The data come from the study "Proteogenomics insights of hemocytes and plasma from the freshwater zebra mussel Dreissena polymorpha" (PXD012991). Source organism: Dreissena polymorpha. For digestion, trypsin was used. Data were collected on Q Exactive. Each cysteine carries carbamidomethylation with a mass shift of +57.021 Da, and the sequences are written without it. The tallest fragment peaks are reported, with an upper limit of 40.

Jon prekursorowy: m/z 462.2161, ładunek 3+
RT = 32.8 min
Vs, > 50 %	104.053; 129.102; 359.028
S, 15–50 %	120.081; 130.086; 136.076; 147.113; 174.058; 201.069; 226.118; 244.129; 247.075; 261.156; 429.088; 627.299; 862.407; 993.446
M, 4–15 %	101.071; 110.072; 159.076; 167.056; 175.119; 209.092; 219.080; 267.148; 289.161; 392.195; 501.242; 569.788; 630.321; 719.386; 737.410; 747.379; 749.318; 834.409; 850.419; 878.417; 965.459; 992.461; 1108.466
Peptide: MDAGERGYLMNK
Estimated confidence: strong, 90%
PTMs: none | Precursor mass error: -0.7 ppm | Protein: aldehyde dehydrogenase (NAD(+)) (DPMN_103504, A0A9D4HA63) | Position in protein: 99-110 | Organism: Dreissena polymorpha | Residues whose order the peaks leave open: A3-L9
Fragment matches: 129.10 (y1-H2O), 104.05 (immonium M), 147.11 (y1), 130.09 (y1-NH3), 261.16 (y2), 993.45 (b9), 627.30 (y11²⁺), 136.08 (immonium Y), 247.08 (b2), 244.13 (y2-NH3), 569.79 (y10²⁺), 219.08 (a2), 392.20 (y3)